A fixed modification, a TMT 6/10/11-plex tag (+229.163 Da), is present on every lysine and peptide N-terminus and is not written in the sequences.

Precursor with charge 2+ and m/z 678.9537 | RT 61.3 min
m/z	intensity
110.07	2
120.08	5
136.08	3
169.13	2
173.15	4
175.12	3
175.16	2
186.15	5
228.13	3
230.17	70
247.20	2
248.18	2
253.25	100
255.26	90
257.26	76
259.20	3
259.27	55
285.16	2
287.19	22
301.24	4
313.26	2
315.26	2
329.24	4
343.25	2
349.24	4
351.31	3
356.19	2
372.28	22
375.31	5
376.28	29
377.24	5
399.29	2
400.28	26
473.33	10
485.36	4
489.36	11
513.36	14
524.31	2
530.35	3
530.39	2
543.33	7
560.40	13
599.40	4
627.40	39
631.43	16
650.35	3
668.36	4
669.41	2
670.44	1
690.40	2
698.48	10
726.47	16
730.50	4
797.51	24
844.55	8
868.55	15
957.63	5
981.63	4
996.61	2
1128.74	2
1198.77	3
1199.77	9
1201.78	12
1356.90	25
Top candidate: GILNVAAIK 0.99
Modifications: only the fixed ones
Precursor error: +1.6 ppm
Share of listed intensity explained: 47%
Bonds covered: 8 of 8
Assigned peaks:
376.28: y1
489.36: y2
560.40: y3
631.43: y4
730.50: y5
844.55: y6
957.63: y7
287.19: b1
400.28: b2
513.36: b3
627.40: b4
726.47: b5
797.51: b6
868.55: b7
981.63: b8
259.20: a1
372.28: a2
485.36: a3
599.40: a4
698.48: a5
670.44: precursor-NH3^2+
1356.90: precursor
285.16: internal NVA
356.19: internal NVAA
230.17: tag ion

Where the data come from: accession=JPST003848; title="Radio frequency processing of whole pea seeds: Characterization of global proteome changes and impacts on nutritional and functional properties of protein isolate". Derived from Lathyrus oleraceus subsp. oleraceus. Digestion enzyme: trypsin. Which instrument? Q Exactive.